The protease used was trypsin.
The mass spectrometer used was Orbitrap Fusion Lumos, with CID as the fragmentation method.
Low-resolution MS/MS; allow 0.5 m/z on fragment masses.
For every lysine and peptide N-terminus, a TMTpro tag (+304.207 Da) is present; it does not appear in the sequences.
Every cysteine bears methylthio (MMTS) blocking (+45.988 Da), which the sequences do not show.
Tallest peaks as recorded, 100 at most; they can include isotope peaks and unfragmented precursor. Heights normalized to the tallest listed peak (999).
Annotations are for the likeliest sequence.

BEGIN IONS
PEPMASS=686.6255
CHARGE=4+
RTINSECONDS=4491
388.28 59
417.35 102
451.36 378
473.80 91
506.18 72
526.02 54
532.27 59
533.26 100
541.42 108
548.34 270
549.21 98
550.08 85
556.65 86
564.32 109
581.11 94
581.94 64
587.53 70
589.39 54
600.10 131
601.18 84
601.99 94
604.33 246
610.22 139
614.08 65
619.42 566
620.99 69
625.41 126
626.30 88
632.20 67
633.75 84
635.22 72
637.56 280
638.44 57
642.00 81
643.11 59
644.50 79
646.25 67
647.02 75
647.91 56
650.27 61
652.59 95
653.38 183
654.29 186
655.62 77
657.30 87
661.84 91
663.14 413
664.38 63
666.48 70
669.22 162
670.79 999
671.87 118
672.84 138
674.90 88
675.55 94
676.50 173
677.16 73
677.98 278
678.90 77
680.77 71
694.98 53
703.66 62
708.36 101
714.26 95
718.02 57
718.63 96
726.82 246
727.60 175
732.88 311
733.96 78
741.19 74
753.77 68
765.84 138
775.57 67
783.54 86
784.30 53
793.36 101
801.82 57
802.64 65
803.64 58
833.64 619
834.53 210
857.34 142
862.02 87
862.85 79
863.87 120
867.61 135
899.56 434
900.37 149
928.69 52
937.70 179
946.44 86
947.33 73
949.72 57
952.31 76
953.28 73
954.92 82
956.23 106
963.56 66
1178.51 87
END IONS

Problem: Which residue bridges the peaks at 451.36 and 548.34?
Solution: Here the gap is 96.98, a match for proline (P) with its residue mass of 97.05.

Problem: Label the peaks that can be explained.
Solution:
mz,ion
451.36,y3+
548.34,y4+
783.54,y10++
556.65,y11+++
899.56,y12++
956.23,y13++
533.26,b2+
604.33,b3+
833.64,b5+
946.44,b6+
1178.51,b8+
732.88,b14+++
549.21,y4+ M+1
834.53,b5+ M+1

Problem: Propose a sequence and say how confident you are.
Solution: DLANDIMTLM(ox)SHTKPYIR - good

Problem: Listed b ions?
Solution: b2, b3, b5, b6, b8 and b14.